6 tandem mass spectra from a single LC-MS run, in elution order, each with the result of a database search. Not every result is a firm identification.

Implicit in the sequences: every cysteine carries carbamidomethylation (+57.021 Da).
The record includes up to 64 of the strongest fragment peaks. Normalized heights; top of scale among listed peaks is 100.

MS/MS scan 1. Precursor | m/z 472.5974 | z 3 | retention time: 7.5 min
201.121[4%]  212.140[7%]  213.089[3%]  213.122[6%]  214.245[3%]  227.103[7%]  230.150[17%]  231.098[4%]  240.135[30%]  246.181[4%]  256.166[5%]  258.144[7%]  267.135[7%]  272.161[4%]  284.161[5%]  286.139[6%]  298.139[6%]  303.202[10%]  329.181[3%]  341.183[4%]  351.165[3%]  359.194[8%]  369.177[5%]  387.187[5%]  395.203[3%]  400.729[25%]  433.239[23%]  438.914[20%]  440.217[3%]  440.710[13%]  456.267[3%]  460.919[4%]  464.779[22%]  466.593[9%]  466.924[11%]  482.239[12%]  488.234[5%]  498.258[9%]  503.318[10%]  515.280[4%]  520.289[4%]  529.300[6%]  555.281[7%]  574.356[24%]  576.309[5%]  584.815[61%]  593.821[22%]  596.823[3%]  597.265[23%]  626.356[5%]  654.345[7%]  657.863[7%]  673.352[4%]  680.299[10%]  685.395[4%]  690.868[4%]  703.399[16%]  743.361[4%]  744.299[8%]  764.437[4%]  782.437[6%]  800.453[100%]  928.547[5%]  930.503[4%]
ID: TKEEKPEAK[Lactyl]GVK (75%)
Marked peaks: b2-H2O (212.140), b2-NH3 (213.122), internal PE (227.103), b2 (230.150), internal KE-H2O (240.135), y2 (246.181), internal KE (258.144), internal AK[Lactyl] (272.161), internal PEA (298.139), y3 (303.202), internal AK[Lactyl]G (329.181), b3-H2O (341.183), b3 (359.194), internal KEE-H2O (369.177), internal KEE (387.187), y7++ (400.729), y11+++ (438.914), y8-NH3++ (456.267), y8++ (464.779), precursor-H2O+++ (466.593), precursor-NH3+++ (466.924), b4 (488.234), internal PEAK[Lactyl] (498.258), y4 (503.318), internal KEEK (515.280), y9-H2O++ (520.289), y9++ (529.300), internal PEAK[Lactyl]G (555.281), y5 (574.356), y10-H2O++ (584.815), y10++ (593.821), internal PEAK[Lactyl]GV (654.345), y11++ (657.863), y6-H2O (685.395), y6 (703.399), y7-H2O (782.437), y7 (800.453), y8 (928.547)

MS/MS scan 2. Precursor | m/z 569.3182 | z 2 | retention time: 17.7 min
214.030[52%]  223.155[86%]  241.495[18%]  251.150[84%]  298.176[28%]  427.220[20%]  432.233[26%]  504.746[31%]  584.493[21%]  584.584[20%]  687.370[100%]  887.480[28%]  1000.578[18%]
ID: HLTVPK[Lactyl]ENK (35%)
Marked peaks: a2 (223.155), b2 (251.150), internal PK[Lactyl] (298.176), internal PK[Lactyl]E (427.220), y5 (687.370), y7 (887.480), y8 (1000.578)

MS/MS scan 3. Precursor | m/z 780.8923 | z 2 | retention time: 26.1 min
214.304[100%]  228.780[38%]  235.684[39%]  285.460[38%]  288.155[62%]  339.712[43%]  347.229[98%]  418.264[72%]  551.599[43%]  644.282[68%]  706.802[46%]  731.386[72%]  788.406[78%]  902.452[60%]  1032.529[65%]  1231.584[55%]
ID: KGDEVDGVDEVAK[Lactyl]K (35%)
Marked peaks: y2 (347.229), y3 (418.264), b6 (644.282), y9 (1032.529)

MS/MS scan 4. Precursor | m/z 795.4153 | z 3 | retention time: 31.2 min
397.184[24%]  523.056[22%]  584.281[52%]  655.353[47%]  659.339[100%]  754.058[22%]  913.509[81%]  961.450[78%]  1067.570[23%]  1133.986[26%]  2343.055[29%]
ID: RPGK[Lactyl]LTSTPGNQISSQPQGETK selected as M+1 (40%)
Marked peaks: internal PGNQ (397.184), b12++ (655.353), y6 (659.339), b8 (913.509), y9 (961.450), b10 (1067.570)

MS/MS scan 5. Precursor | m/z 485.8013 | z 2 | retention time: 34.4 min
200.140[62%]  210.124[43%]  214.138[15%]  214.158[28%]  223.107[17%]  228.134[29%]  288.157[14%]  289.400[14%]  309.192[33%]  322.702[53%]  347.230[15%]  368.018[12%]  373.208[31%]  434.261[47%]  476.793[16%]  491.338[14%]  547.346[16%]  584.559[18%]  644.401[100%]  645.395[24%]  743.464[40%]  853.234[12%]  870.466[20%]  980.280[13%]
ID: QVVPISK[Lactyl]K (70%) / QVVPISKK[Lactyl] (20%)
Marked peaks under the best match: a2 (200.140), b2-H2O (210.124), b2 (228.134), internal SK[Lactyl] (288.157), b3-H2O (309.192), y5++ (322.702), y2 (347.230), y3 (434.261), precursor-H2O++ (476.793), y4 (547.346), y5 (644.401), y6 (743.464)

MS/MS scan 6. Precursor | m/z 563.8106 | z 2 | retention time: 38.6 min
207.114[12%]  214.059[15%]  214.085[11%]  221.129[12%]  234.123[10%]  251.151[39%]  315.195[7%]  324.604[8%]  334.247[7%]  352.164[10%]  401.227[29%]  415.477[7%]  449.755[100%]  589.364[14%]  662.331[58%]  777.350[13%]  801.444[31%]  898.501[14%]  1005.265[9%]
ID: EVPPDLTK[Lactyl]R (35%)
Marked peaks: y6++ (401.227), y7++ (449.755), y4 (589.364), y6 (801.444), y7 (898.501)

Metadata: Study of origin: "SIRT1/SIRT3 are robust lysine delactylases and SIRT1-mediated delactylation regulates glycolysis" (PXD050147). Source species: Homo sapiens. Experimental condition: strain: HepG2; material: cells; health: hepatoblastoma; genotype: SIRT1 knockout; extract: lysine lactylation peptide enrichment (pan anti-Kla). Digestion protease: trypsin. For these measurements the instrument was Q Exactive HF and fragmentation was done by HCD.